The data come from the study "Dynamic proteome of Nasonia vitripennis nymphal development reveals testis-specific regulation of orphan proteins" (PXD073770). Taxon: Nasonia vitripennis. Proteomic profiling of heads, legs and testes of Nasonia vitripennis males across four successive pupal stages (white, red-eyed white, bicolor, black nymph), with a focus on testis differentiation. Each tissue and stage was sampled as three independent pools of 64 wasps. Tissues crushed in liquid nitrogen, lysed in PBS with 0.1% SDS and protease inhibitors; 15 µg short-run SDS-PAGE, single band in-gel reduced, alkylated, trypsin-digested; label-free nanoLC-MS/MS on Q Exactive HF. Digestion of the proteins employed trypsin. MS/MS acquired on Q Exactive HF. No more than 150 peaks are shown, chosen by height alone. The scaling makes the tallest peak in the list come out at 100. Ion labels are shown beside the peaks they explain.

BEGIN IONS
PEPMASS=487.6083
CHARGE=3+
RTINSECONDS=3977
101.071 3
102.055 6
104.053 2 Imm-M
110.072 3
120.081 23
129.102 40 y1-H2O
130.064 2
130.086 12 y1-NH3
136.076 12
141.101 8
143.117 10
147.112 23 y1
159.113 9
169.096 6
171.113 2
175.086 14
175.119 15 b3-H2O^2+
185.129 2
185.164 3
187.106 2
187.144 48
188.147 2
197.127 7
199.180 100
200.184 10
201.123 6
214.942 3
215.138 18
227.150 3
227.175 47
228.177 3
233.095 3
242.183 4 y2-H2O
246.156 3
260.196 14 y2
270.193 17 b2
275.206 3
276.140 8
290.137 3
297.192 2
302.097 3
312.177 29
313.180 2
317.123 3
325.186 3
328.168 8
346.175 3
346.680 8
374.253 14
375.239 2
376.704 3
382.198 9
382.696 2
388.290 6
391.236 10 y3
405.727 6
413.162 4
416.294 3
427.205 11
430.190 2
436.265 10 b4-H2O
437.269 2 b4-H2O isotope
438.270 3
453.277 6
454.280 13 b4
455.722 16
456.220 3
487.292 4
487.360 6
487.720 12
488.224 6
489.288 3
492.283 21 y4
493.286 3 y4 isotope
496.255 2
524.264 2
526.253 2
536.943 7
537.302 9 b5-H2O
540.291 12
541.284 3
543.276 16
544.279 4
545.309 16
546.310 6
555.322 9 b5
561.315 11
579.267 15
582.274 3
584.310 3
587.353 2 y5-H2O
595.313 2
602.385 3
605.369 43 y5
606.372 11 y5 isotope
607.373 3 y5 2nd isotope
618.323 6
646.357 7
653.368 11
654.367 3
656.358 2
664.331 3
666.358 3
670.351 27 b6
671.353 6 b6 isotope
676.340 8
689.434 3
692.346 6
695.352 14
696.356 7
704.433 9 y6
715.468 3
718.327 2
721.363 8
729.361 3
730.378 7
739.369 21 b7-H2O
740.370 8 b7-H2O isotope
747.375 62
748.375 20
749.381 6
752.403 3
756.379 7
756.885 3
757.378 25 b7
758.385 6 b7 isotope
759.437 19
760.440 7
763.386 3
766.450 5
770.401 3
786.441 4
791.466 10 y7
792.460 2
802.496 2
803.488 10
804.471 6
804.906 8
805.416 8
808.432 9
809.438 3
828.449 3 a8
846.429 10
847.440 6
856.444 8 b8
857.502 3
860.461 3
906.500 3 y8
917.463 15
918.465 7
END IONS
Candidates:
1. RLPSTDSVLTMLK, confident, 99%
Modified residues: none; Elemental formula: C63H113N17O20S; Intensity explained: 28%; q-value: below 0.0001; Source protein: Trehalose-6-phosphate synthase (100120006, A0A7M7IZH9); Taxon: Nasonia vitripennis